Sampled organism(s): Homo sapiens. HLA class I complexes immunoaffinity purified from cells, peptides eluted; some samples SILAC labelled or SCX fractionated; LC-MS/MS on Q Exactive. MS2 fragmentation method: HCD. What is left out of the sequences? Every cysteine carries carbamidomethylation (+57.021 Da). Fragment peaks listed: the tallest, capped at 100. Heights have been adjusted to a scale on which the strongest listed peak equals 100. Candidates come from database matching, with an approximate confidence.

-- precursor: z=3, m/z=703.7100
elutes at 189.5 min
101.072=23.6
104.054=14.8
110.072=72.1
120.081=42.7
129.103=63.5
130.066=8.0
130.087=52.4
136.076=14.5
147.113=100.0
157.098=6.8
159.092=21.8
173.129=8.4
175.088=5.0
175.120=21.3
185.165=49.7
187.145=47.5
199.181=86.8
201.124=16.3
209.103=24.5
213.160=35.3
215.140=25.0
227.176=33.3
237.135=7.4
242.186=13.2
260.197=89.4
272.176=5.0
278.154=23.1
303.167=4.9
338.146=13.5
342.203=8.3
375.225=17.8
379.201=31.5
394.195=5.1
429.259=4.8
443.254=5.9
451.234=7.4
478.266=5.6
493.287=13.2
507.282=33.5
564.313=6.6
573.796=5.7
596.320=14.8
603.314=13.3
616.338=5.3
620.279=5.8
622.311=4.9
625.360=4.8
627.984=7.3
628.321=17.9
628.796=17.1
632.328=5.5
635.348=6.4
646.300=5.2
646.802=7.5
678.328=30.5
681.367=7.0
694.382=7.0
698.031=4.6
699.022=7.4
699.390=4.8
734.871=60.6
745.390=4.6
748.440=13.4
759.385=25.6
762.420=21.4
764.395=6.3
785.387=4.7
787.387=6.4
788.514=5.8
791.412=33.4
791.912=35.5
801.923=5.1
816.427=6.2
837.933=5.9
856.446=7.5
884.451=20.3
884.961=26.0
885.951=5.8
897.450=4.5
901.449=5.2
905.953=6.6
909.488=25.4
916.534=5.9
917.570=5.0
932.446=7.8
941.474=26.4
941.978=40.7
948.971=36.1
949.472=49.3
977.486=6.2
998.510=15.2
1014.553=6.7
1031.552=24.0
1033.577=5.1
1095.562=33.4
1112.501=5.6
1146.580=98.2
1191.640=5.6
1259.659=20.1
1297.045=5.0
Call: IIAHELAHQWFGNLVTMK via the M+1 peak
Confidence: 90%
Alternatives: n/a
PTMs: none; Formula: C98H150N26O24S; Monoisotopic mass: 2107.1037 Da; Source protein: Leucyl-cystinyl aminopeptidase (LNPEP, Q9UIQ6); Stretches of unproven order: H4-E5, L6-A7, G12-N13
Peaks accounted for:
ion	m/z
y1	147.113
y2	278.154
y3	379.201
y4	478.266
y7	762.420
y8	909.488
y9	1095.562
y15²⁺	905.953
y16²⁺	941.474
y16³⁺	627.984
b2	227.176
b5	564.313
b7	748.440
b8²⁺	443.254
b9²⁺	507.282
b13²⁺	759.385
y1-H2O	129.103
y1-NH3	130.087
y7-NH3	745.390
y10-H2O²⁺	603.314
y13-NH3²⁺	764.395
y15-NH3²⁺	897.450
b15-H2O²⁺	856.446
a2	199.181
internal AHE	338.146
internal IAHE	451.234
imm Q	101.072
imm M	104.054
imm H	110.072
imm F	120.081
imm W	159.092
y16³⁺ iso1	628.321
y16²⁺ iso1	941.978